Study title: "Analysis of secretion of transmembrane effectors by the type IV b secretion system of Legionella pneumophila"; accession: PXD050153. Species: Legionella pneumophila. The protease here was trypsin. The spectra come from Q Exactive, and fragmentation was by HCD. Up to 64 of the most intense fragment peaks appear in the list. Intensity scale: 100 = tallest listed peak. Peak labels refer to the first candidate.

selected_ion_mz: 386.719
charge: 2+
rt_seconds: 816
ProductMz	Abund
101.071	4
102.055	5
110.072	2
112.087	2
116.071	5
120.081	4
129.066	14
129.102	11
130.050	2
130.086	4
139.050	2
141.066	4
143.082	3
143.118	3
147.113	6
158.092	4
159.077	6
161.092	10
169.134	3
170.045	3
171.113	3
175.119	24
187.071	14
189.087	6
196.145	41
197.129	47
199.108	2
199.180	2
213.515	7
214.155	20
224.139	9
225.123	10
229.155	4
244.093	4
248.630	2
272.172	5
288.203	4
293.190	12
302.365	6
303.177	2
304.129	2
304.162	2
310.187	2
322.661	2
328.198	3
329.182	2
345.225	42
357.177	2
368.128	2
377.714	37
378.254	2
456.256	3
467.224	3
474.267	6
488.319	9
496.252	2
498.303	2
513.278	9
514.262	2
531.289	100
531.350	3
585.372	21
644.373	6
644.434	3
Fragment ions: 175.119 is y1, 288.203 is y2, 345.225 is y3, 474.267 is y4, 531.289 is y5, 644.373 is y6, 158.092 is y1-NH3, 328.198 is y3-NH3, 456.256 is y4-H2O, 513.278 is y5-H2O, 514.262 is y5-NH3, 224.139 is b2-H2O, 225.123 is b2-NH3, 467.224 is b5-H2O, 101.071 is a1, 214.155 is a2, 377.714 is precursor-H2O++, 143.118 is int. IG-CO, 159.077 is int. GE-CO, 171.113 is int. IG, 187.071 is int. GE, 244.093 is int. GEG, 357.177 is int. IGEG, 102.055 is Imm-E, 112.087 is Imm-R-NH3
Candidate sequences: {"QIGEGIR": "firm, 99%"}
Modifications: none
Chemical formula: C32H57N11O11
Theoretical neutral mass: 771.4239 Da
Intensity explained: 56%
Backbone bonds with an ion: 6 of 6
Neutral mass: 771.423 Da